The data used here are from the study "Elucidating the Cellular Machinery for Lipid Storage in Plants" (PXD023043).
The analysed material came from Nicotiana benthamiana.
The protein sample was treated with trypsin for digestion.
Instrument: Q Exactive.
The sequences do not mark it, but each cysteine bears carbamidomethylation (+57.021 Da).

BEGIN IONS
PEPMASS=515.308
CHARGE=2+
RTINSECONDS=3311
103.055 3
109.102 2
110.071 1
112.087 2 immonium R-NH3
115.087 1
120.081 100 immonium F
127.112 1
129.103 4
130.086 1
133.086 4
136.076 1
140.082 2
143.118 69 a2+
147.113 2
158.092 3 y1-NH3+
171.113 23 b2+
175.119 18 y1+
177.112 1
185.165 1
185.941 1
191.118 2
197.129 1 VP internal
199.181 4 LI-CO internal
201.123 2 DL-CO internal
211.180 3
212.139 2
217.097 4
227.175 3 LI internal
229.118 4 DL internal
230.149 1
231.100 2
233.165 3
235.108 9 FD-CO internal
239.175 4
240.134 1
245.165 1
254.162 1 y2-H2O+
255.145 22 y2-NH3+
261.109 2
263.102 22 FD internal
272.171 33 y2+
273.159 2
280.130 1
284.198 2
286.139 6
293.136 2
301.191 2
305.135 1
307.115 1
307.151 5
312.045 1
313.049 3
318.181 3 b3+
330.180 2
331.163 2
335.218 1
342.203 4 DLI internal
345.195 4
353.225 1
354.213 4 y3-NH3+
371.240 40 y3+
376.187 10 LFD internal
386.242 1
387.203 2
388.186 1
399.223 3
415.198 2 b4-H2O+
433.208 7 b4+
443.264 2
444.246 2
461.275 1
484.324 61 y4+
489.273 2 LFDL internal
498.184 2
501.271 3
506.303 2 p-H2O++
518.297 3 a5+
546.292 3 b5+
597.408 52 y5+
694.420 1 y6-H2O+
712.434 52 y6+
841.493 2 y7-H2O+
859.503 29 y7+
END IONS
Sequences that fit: {"GLFDLIVPR": "very strong"}
Modified residues: none
Chemical formula: C49H80N12O12
Monoisotopic mass: 1028.6019 Da
Matched intensity: 85%
Backbone bonds with an ion: 7 of 8
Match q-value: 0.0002
Source protein: Acetyl-coenzyme A carboxylase carboxyl transferase subunit beta, chloroplastic (accD, Q3C1J3)
Residues: 460-468
Measured neutral mass: 1028.601 Da